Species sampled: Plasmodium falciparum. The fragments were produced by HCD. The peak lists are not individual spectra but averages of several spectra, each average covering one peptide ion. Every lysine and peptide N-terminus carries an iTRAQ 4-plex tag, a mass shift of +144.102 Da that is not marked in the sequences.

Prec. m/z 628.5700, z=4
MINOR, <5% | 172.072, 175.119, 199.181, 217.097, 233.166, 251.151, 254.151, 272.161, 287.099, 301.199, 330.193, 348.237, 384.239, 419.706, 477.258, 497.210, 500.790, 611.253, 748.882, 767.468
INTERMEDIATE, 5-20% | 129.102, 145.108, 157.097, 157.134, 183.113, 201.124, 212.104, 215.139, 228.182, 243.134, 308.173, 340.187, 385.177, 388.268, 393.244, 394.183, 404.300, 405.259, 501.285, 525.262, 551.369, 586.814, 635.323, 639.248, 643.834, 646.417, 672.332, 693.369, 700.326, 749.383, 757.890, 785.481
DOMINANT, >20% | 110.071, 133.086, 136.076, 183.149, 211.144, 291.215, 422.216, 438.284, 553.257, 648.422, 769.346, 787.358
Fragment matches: 291.22: y1, 438.28: y2, 551.37: y3, 648.42: y4, 785.48: y5, 393.24: y5^2, 500.79: y7^2, 586.81: y9^2, 643.83: y10^2, 693.37: y11^2, 757.89: y12^2, 308.17: b1, 422.22: b2, 553.26: b3, 700.33: b4, 787.36: b5, 635.32: y10-NH3^2, 748.88: y12-H2O^2, 749.38: y12-NH3^2, 769.35: b5-H2O, 525.26: a3, 672.33: a4, 172.07: internal-NG, 183.15: internal-PI-CO, 211.14: internal-PI, 215.14: internal-IE-CO, 243.13: internal-IE, 287.10: internal-NGD, 340.19: internal-PIE, 110.07: H immonium, 136.08: Y immonium, 145.11: whole tag
Assignment: YNMFSPIEVNGDNTHPLFK (prob. 0.99)
Monoisotopic mass: 2510.2508 Da | Cleavages seen: 15 of 18 | Order taken from the database: P6-I7, G11-D12, N13-T14